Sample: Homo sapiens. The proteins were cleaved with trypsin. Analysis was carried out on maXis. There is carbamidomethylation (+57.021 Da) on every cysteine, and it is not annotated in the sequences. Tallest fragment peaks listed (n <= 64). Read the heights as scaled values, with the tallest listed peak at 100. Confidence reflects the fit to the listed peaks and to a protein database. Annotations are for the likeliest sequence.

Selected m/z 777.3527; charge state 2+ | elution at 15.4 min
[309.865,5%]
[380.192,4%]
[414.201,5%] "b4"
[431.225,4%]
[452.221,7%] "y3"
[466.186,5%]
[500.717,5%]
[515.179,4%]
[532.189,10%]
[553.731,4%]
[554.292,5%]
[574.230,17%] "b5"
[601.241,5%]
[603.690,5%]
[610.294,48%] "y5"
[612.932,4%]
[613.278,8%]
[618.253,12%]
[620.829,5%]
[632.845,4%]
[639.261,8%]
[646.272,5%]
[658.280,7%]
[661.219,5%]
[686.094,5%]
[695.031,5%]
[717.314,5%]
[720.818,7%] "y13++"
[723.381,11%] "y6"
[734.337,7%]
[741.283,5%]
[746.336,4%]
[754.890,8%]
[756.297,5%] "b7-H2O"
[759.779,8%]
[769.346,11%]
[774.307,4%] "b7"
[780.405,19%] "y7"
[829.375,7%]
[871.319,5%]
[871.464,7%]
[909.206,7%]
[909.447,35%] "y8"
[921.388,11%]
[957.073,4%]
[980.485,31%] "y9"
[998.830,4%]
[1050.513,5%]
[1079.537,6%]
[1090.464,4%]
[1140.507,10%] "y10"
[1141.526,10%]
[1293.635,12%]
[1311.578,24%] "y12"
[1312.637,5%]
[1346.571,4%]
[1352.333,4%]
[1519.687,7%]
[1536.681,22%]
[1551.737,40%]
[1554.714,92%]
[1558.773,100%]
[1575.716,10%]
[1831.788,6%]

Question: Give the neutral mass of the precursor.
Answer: Taking the proton mass 1.00728 off the m/z and then multiplying by 2 gives 1552.691 Da.

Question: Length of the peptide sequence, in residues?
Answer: It has 14 residues.

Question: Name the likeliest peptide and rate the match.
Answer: LEGNCAEGLGTNYR
Confidence: 0.99
Other candidates: none close

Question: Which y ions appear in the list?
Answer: y3, y5, y6, y7, y8, y9, y10, y12 and y13.

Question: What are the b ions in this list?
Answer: b4, b5 and b7.

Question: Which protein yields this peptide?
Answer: Prothrombin (F2, P00734), residues 104 to 117.